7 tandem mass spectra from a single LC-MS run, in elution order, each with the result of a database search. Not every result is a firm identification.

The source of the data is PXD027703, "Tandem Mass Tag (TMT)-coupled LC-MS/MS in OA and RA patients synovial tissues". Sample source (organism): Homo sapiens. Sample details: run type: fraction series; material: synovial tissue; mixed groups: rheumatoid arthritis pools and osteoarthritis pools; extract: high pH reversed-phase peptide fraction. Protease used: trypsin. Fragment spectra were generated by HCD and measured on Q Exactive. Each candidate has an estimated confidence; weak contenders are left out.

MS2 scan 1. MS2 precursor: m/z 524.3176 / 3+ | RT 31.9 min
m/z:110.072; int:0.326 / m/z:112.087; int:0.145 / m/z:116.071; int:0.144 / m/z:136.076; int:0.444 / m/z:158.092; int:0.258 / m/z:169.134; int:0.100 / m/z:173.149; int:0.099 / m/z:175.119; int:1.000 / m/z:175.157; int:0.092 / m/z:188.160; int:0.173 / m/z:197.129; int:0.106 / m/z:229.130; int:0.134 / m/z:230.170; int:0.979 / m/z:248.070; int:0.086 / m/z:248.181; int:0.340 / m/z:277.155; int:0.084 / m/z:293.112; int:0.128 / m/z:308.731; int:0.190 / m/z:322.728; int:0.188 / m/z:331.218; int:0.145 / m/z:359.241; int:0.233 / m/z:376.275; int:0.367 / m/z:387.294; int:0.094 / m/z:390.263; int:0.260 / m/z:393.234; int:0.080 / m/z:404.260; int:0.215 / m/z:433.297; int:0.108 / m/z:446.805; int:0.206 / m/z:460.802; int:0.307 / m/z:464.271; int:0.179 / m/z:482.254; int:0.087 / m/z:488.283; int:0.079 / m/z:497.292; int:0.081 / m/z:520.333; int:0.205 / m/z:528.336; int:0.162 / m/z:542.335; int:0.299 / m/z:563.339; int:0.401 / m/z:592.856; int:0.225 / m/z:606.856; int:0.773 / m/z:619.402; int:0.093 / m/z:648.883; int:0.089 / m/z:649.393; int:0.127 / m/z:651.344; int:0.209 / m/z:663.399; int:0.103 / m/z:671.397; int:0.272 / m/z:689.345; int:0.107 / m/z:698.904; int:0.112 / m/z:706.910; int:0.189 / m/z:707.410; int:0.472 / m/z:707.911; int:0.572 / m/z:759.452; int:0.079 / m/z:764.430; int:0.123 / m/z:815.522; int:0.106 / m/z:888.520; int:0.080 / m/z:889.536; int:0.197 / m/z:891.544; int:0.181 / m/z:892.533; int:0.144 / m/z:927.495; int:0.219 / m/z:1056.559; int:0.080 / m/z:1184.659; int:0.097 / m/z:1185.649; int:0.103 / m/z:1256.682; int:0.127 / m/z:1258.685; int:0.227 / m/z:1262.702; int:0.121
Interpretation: [TMT6plex]-GK[TMT6plex]YLYEIAR - 99%
Mass error: +1.6 ppm; Bonds covered: 7 of 8; From protein: Albumin (ALB, P02769); Position in protein: 159-167
Interpreted peaks:
112.087,imm. R-NH3
136.076,imm. Y
158.092,y_1-NH3
175.119,y_1
229.130,y_2-NH3
230.170,cleaved tag
322.728,b_2++
359.241,y_3
404.260,b_3++
460.802,b_4++
488.283,y_4
542.335,b_5++
606.856,b_6++
651.344,y_5
663.399,b_7++
764.430,y_6
927.495,y_7

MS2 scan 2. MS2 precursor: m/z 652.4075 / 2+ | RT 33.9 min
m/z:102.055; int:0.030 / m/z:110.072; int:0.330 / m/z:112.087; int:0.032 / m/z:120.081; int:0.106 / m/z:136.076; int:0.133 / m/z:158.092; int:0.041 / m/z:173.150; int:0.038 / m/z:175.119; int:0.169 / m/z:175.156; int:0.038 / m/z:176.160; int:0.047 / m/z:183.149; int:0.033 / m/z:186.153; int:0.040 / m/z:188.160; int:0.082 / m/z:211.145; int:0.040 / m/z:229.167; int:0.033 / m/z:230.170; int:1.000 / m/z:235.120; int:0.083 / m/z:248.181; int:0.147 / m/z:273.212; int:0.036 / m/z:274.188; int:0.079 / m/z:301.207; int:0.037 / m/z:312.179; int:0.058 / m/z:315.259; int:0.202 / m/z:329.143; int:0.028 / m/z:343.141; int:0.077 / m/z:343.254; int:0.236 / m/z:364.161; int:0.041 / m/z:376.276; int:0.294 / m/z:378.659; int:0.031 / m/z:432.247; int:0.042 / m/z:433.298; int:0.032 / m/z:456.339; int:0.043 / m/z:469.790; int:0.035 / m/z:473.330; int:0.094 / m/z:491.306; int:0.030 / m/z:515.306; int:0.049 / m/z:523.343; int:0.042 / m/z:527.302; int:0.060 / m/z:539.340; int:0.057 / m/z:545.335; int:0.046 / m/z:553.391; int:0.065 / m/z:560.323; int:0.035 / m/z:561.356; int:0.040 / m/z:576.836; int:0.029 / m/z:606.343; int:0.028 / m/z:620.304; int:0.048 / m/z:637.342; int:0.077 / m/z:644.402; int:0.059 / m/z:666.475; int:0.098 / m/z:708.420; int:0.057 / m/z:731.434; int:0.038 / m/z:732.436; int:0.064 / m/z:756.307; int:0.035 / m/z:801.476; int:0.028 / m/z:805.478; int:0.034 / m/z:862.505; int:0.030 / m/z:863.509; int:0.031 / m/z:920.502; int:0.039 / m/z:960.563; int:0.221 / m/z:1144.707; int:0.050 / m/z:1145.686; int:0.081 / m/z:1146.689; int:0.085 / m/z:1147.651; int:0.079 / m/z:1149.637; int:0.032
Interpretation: [TMT6plex]-LPLLPHEVR with an M+1 precursor - 99%
Bonds covered: 6 of 8; From protein: ATPase GET3 (GET3, O43681); Position in protein: 318-326
Interpreted peaks:
102.055,imm. E
110.072,imm. H
112.087,imm. R-NH3
158.092,y_1-NH3
175.119,y_1
230.170,cleaved tag
274.188,y_2
315.259,a_1
343.254,b_1
364.161,internal PHE
553.391,b_3
637.342,y_5
666.475,b_4
863.509,y_7
960.563,y_8

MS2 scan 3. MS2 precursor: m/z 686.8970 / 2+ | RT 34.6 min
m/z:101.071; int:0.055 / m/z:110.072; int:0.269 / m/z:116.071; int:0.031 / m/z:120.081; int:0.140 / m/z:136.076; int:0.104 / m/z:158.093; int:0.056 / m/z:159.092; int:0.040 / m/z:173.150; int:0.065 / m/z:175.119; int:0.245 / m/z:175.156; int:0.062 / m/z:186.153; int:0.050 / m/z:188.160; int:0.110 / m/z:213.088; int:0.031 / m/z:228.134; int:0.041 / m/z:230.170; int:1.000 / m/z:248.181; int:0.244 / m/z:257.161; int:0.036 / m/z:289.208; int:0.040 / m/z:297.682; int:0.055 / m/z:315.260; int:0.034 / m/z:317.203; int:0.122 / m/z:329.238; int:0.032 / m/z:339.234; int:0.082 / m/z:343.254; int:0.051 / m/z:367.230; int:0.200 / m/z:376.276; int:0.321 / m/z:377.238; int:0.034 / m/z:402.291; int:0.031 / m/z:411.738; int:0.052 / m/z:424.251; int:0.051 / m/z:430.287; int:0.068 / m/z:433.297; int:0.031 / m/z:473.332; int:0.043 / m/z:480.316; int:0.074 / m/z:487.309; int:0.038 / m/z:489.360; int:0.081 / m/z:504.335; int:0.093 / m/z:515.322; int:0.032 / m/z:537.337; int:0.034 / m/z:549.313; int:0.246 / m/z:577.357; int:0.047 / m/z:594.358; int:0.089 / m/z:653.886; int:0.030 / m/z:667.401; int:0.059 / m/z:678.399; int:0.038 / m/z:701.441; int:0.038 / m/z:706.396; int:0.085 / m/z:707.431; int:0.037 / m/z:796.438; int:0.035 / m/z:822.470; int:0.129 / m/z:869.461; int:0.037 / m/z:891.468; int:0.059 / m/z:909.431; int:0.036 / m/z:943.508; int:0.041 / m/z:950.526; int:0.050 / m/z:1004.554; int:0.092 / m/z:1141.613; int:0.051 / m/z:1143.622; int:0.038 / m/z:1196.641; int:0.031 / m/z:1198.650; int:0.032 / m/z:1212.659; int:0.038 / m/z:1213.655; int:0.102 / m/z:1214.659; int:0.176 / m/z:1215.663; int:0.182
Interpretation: [TMT6plex]-HINIDQFVR with an M+2 precursor - 99%
Bonds covered: 6 of 8; From protein: Apolipoprotein B-100 (APOB, P04114); Position in protein: 2101-2109
Interpreted peaks:
101.071,imm. Q
110.072,imm. H
120.081,imm. F
158.093,y_1-NH3
175.119,y_1
230.170,cleaved tag
257.161,y_2-NH3
339.234,a_1
367.230,b_1
411.738,b_5++
480.316,b_2
549.313,y_4
594.358,b_3
822.470,b_5
891.468,y_7
950.526,b_6
1004.554,y_8

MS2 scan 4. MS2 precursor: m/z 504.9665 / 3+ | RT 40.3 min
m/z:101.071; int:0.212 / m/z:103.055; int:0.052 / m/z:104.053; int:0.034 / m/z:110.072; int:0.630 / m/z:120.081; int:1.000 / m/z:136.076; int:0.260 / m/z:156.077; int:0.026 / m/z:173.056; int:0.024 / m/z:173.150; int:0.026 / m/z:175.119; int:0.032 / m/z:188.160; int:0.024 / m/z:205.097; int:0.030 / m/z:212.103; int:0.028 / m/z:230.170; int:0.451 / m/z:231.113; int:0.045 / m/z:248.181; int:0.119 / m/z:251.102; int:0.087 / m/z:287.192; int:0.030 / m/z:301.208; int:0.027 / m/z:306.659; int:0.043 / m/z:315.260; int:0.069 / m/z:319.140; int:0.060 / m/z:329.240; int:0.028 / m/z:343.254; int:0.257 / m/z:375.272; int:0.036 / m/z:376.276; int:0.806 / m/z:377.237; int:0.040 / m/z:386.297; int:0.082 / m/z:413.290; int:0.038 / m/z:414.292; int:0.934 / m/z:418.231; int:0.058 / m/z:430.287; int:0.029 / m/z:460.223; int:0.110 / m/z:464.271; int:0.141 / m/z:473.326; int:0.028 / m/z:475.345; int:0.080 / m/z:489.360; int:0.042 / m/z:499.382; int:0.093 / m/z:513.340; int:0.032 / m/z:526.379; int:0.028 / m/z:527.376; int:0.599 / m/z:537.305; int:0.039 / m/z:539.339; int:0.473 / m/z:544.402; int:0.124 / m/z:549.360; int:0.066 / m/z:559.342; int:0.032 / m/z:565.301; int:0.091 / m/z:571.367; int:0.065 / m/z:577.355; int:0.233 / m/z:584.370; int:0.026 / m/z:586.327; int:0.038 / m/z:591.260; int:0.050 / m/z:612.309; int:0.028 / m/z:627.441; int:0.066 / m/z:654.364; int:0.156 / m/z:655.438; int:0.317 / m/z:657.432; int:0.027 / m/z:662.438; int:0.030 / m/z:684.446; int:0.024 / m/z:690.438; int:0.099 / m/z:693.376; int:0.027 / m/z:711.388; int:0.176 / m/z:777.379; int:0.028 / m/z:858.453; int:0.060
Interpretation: [TMT6plex]-LAIQFGN[Deamidated]YK[TMT6plex] - 99%
Mass error: +1.5 ppm; Bonds covered: 8 of 8; From protein: Biglycan (BGN, P21810); Position in protein: 359-367
Interpreted peaks:
101.071,imm. Q
120.081,imm. F
136.076,imm. Y
173.056,internal GN[Deamidated]
205.097,internal FG
230.170,cleaved tag
315.260,a_1
343.254,b_1
376.276,y_1
386.297,a_2
414.292,b_2
499.382,a_3
527.376,b_3
539.339,y_2
627.441,a_4
654.364,y_3
655.438,b_4
693.376,y_4-H2O
711.388,y_4
858.453,y_5

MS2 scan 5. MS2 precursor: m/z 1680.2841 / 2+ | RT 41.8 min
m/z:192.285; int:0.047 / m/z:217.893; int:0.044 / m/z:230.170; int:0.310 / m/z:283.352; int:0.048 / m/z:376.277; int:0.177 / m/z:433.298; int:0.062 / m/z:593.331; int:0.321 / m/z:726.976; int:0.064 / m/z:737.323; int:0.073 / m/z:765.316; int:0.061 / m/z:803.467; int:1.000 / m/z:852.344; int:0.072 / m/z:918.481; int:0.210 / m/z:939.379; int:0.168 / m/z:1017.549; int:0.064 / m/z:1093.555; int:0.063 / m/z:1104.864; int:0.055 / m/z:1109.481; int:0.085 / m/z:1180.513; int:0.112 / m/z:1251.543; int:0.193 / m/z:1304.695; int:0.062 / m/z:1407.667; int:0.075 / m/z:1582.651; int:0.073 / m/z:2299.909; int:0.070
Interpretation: [TMT6plex]-SQC[Carbamidomethyl]C[Carbamidomethyl]SSLGAAWGSPC[Carbamidomethyl]TLC[Carbamidomethyl]QVDPIC[Carbamidomethyl]GK[TMT6plex] with an M+2 precursor - 90%
Bonds covered: 12 of 25; From protein: Fibrillin-1 (FBN1, P35555); Position in protein: 873-898
Interpreted peaks:
230.170,cleaved tag
376.277,y_1
433.298,y_2
593.331,y_3
737.323,a_4
765.316,b_4
803.467,y_5
852.344,b_5
918.481,y_6
939.379,b_6
1017.549,y_7
1109.481,b_8
1180.513,b_9
1251.543,b_10

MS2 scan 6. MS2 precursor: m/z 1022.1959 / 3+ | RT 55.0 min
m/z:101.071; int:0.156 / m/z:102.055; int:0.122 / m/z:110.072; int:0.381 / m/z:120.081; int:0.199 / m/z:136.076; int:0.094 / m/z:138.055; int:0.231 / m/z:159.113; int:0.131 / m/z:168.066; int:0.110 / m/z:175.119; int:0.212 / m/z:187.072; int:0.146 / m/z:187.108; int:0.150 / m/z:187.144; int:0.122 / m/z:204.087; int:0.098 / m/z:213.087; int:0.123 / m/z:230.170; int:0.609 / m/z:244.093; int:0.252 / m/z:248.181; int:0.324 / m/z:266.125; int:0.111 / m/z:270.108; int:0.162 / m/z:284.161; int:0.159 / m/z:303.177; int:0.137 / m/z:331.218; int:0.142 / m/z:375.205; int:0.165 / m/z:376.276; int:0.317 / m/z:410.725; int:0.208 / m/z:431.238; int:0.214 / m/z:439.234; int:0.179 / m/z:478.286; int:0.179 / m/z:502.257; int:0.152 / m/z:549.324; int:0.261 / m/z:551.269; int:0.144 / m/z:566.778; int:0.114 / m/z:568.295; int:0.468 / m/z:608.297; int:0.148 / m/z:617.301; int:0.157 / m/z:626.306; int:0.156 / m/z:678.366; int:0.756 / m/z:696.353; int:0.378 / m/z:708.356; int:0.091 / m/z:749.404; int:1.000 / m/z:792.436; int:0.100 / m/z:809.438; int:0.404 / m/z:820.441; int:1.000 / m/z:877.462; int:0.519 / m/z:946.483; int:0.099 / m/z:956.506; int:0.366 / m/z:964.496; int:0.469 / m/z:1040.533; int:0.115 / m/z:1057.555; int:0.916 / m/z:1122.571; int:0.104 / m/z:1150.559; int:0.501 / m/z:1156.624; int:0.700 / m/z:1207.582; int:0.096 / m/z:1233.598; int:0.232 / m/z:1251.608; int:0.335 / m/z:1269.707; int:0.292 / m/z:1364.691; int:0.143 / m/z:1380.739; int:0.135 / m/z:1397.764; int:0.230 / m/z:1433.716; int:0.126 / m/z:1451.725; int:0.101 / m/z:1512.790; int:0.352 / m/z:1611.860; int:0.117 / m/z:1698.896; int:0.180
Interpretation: [TMT6plex]-TFAEAAGSGETLSVDQLVTFLQHQQR with an M+2 precursor - 99%
Bonds covered: 24 of 25; From protein: 1-phosphatidylinositol 4,5-bisphosphate phosphodiesterase delta-1 (PLCD1, P51178); Position in protein: 217-242
Interpreted peaks:
101.071,imm. Q
102.055,imm. E
110.072,imm. H
120.081,imm. F
159.113,internal SV-CO
175.119,y_1
187.072,internal GE
187.108,internal SV
230.170,cleaved tag
244.093,internal DQ
266.125,internal QH
303.177,y_2
331.218,b_1
431.238,y_3
478.286,b_2
549.324,b_3
551.269,y_4-NH3
568.295,y_4
678.366,b_4
696.353,y_5
749.404,b_5
809.438,y_6
820.441,b_6
877.462,b_7
946.483,b_8-H2O
956.506,y_7
964.496,b_8
1040.533,y_8-NH3
1057.555,y_8
1122.571,a_10
1150.559,b_10
1156.624,y_9
1233.598,b_11-H2O
1251.608,b_11
1269.707,y_10
1364.691,b_12
1380.739,y_11-NH3
1397.764,y_11
1433.716,b_13-H2O
1451.725,b_13
1512.790,y_12
1611.860,y_13
1698.896,y_14

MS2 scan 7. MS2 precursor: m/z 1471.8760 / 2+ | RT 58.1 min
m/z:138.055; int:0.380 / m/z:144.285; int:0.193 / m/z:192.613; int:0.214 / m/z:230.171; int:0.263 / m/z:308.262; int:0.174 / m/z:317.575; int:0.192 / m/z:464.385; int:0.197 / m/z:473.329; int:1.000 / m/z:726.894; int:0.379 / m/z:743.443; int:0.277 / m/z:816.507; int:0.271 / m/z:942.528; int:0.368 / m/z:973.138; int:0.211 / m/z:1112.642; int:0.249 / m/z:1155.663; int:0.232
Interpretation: [TMT6plex]-TALLDAAGVASLLTTAEVVVTEIPK[TMT6plex] with an M+2 precursor - 60%
Interpreted peaks:
473.329,y_2
743.443,b_5
816.507,y_5
942.528,b_8
1112.642,b_10